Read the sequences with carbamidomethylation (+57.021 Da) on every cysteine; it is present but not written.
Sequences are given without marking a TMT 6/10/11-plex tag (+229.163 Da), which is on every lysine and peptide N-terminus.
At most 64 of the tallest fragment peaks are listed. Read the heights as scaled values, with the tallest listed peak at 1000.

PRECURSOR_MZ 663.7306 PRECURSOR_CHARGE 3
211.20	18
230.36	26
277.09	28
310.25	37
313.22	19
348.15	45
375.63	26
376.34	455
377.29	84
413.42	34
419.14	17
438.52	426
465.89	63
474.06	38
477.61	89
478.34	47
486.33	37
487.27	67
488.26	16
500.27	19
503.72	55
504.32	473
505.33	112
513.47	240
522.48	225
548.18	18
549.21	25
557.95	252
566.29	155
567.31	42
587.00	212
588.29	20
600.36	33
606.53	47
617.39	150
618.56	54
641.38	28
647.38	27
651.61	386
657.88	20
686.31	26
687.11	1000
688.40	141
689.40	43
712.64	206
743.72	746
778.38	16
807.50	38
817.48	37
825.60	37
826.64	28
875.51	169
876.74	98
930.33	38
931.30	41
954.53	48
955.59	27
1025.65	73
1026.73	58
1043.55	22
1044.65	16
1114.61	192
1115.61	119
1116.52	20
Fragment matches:
376.34: y1
504.32: y2
617.39: y3
688.40: y4
817.48: y5
641.38: b4
712.64: b5
825.60: b6
954.53: b7
477.61: b7 2+
1025.65: b8
513.47: b8 2+
587.00: b9 2+
651.61: b10 2+
687.11: b11 2+
743.72: b12 2+
486.33: y2-H2O
487.27: y2-NH3
600.36: y3-NH3
377.29: y1 M+1
488.26: y2-NH3 M+1
505.33: y2 M+1
618.56: y3 M+1
689.40: y4 M+1
955.59: b7 M+1
1026.73: b8 M+1
Sequences that fit:
1) QLGLALEAFEALQK 0.99
Mods: only the fixed ones | Calculated mass: 1988.1712 Da | Mass error: -0.6 ppm | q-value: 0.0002 | Species: Paratrimastix pyriformis | Observed mass: 1988.170 Da

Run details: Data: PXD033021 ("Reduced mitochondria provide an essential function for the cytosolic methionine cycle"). The sample was prepared from Paratrimastix pyriformis. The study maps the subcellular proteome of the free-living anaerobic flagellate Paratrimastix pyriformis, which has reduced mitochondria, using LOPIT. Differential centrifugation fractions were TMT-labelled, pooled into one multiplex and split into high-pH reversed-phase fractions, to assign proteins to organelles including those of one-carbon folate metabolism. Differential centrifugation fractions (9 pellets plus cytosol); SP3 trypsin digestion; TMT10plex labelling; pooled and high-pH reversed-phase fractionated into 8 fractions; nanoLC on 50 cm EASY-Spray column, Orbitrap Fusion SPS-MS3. The sample: material: cells; tmt channels: differential centrifugation subcellular fractions (LOPIT). Protein cleavage by trypsin. Acquired on Orbitrap Fusion with CID. Expect fragment mass errors of up to 0.5 m/z.